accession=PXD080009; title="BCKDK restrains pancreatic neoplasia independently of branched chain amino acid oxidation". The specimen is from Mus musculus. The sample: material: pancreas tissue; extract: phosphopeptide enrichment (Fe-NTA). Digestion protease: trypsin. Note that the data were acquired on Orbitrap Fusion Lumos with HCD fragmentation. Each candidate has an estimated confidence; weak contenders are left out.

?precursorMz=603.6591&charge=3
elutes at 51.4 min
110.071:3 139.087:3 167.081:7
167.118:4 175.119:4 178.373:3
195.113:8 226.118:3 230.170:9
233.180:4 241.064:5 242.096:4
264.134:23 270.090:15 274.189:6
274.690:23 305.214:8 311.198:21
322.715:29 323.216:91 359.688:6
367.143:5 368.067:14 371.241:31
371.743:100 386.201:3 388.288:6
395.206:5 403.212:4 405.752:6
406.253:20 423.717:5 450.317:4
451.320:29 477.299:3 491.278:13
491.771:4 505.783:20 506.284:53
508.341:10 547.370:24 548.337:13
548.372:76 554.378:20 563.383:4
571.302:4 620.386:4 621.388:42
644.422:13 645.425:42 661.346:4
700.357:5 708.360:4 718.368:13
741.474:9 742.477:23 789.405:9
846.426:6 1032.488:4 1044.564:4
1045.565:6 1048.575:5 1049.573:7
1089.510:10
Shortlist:
1. [TMTpro]-GEP[Oxidation]GGAGADGVP[Oxidation]GK[TMTpro] (0.75)
2. something else (0.25)
Explained peaks: 305.214 cleaved tag, 311.198 y3²⁺, 451.320 y1, 491.278 b2, 508.341 y2, 621.388 y3, 661.346 b4, 700.357 b5-H2O, 718.368 b5, 789.405 b6, 846.426 b7, 1032.488 b9, 1089.510 b10